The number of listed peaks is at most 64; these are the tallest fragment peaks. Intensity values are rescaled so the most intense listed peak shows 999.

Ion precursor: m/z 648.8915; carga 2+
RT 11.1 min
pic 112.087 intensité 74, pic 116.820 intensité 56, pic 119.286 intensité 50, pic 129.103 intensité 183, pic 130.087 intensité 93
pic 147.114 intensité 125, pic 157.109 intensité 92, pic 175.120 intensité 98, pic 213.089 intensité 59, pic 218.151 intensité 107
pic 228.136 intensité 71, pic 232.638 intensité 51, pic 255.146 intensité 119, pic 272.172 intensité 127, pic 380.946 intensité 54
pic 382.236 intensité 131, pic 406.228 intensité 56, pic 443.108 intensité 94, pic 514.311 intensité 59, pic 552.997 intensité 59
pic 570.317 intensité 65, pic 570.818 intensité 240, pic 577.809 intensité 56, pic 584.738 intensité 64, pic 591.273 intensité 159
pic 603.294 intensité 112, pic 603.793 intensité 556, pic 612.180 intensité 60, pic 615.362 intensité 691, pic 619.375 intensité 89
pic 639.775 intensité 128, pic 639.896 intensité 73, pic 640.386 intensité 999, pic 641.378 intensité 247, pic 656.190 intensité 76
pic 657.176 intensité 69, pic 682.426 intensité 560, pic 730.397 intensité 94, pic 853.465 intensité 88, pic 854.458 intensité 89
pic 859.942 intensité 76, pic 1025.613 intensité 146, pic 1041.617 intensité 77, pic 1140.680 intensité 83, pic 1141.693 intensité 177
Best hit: RVVLVDTKNPR, firm
PTMs: none
Formula: C56H101N19O16
Bonds covered: 7 of 10
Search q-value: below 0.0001
Peak assignments: Imm-R-NH3 at 112.087 | y1-H2O at 157.109 | y1 at 175.120 | y2-NH3 at 255.146 | y2 at 272.172 | y7-H2O++ at 406.228 | y4 at 514.311 | y5 at 615.362 | precursor-H2O++ at 639.896 | precursor-NH3++ at 640.386 | b6 at 682.426 | y6 at 730.397 | b9 at 1025.613 | y9 at 1041.617 | y10 at 1140.680

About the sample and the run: This sample is of Desulfofundulus sp. TPOSR origin. Experimental condition: strain: TPOSR (DSM 110707); genome: GCF_011393055.1; material: cells; treatment: lactate (20 mM) as electron donor; time: mid-exponential phase. The peptides result from digestion with trypsin. Note that the data were acquired on Orbitrap Exploris 480 with HCD fragmentation.